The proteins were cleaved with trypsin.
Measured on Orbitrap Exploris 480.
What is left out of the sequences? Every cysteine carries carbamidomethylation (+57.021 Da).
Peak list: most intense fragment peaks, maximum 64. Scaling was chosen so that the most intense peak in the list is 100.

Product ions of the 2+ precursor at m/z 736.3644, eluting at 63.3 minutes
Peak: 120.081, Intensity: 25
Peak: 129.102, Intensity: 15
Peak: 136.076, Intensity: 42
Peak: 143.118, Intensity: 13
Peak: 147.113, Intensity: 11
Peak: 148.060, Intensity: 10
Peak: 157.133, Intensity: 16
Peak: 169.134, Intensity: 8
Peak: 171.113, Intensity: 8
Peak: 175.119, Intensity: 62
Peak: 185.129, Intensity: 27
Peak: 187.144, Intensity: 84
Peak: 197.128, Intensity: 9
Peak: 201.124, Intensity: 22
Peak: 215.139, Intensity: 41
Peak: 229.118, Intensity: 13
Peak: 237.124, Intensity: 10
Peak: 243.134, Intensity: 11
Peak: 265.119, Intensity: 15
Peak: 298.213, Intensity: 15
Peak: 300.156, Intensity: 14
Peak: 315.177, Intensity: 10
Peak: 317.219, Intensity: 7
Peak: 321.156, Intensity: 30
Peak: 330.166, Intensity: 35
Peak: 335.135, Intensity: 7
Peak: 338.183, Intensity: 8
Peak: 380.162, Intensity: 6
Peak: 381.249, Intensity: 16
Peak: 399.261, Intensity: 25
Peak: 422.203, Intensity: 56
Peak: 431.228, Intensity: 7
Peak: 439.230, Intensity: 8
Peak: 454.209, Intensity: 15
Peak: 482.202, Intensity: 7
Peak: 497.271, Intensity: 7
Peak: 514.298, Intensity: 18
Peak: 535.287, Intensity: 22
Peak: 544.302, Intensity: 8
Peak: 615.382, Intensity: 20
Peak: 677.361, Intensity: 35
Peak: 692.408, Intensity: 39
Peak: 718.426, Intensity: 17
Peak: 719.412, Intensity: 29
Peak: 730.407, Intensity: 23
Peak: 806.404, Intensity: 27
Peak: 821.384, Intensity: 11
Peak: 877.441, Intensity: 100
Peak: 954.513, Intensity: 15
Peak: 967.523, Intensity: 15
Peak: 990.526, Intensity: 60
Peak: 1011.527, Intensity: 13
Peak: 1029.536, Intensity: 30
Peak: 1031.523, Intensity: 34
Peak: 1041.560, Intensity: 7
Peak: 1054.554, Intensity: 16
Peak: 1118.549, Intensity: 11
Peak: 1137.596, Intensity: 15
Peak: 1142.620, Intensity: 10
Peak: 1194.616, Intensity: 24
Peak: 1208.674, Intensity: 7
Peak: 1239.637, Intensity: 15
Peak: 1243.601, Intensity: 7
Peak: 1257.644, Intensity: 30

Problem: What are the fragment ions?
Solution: Imm-F (120.081) | Imm-Y (136.076) | y1 (175.119) | b4 (335.135) | a5 (454.209) | b5 (482.202) | y4-NH3 (497.271) | y4 (514.298) | y5 (677.361) | y6 (806.404) | y7 (877.441) | y8 (990.526) | y9 (1137.596) | y10 (1194.616)

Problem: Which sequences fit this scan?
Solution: GGYGFIAEYPIER [near certain, 99%]

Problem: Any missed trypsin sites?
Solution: No site was missed.

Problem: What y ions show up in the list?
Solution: y1, y4, y5, y6, y7, y8, y9 and y10.